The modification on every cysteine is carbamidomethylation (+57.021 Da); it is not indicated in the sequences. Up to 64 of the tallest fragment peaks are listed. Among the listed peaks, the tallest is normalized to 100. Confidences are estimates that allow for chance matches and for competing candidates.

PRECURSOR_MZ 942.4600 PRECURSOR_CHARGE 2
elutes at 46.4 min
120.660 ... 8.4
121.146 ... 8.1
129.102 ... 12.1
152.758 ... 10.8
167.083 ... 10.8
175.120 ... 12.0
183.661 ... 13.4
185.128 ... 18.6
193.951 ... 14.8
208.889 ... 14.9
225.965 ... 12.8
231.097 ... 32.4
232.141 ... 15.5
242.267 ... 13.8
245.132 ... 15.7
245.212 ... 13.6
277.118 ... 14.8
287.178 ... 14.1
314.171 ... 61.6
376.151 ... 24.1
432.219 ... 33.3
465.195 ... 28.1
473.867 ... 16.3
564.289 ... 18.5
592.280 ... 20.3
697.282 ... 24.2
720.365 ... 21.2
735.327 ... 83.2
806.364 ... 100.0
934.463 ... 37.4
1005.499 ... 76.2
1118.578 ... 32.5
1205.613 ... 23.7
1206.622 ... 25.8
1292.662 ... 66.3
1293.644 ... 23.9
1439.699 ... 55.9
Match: LAEMFSSLAKASTDAEGR, 0.99
PTMs: none
Calculated monoisotopic mass: 1882.9095 Da
Error: -2.1 ppm
Explained intensity: 68%
Cleavages seen: 13 of 17
Source protein: BTB/POZ domain-containing protein KCTD14 (KCTD14, Q9BQ13)
Residues: 59-76
Taxon: Homo sapiens
Labelled peaks: y(1) at 175.120, b(2) at 185.128, y(2) at 232.141, b(3) at 314.171, y(4) at 432.219, a(5) at 564.289, b(5) at 592.280, y(14)++ at 720.365, y(7) at 735.327, y(8) at 806.364, y(9) at 934.463, y(10) at 1005.499, y(11) at 1118.578, y(12) at 1205.613, y(12) M+1 at 1206.622, y(13) at 1292.662, y(14) at 1439.699

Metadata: The biological material was derived from Homo sapiens. Digestion: trypsin. Tandem mass spectra were obtained by HCD.